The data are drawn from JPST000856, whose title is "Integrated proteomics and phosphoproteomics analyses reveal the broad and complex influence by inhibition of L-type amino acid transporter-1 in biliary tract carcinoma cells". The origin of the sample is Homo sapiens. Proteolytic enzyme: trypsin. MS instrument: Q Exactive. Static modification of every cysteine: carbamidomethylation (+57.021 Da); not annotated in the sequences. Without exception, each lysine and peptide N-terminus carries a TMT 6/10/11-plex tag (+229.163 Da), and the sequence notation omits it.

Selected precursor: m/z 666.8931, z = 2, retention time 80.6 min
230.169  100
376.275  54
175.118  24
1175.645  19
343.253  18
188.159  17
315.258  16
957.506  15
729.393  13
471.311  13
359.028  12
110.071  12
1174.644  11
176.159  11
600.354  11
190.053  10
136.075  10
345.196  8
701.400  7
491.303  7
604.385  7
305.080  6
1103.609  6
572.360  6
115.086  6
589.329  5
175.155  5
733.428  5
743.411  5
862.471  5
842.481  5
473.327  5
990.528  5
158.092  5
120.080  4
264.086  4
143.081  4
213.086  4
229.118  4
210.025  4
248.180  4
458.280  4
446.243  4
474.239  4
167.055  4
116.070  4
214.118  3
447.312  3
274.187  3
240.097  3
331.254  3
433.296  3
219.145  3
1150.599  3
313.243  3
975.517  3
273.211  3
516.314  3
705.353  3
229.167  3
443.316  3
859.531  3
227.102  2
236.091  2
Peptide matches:
  LQEELDK 70%
  LQEEIDK 25%
  IQEELDK 5%
Measured neutral mass: 1331.772 Da
Peak labels for the first candidate: 230.169: tag ion | 315.258: a1 | 343.253: b1 | 376.275: y1 | 443.316: a2 | 471.311: b2 | 491.303: y2 | 572.360: a3 | 600.354: b3 | 604.385: y3 | 701.400: a4 | 729.393: b4 | 733.428: y4 | 842.481: b5 | 862.471: y5 | 957.506: b6 | 990.528: y6